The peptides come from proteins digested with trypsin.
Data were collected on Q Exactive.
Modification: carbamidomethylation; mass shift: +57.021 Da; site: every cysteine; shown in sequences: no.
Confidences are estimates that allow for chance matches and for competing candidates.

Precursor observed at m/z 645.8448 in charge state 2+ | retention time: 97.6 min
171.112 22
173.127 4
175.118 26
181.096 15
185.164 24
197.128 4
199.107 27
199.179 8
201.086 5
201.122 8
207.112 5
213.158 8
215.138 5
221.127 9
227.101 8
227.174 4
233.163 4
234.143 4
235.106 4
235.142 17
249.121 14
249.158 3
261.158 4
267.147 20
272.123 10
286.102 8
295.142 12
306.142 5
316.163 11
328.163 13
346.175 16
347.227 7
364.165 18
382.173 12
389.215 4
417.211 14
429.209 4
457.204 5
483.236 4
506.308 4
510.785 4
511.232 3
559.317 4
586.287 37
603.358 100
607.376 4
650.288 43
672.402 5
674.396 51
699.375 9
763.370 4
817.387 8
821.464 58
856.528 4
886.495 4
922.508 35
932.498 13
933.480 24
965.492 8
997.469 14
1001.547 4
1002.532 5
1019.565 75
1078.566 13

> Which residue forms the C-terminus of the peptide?
Arginine, R.

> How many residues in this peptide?
It has 12 residues.

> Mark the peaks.
mz,ion
175.118,y1
272.123,b3
316.163,internal FAP
328.163,internal PTF-H2O
346.175,internal PTF
417.211,internal PTFA
506.308,y4
603.358,y5
674.396,y6
821.464,y7
922.508,y8
1001.547,y9-H2O
1002.532,y9-NH3
1019.565,y9

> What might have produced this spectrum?
AAEPTFAPFALR
P(correct): 99%
Runners-up: none found

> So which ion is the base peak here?
The ion at m/z 603.358 is y5, corresponding to the last 5 residues (PFALR), charge 1+.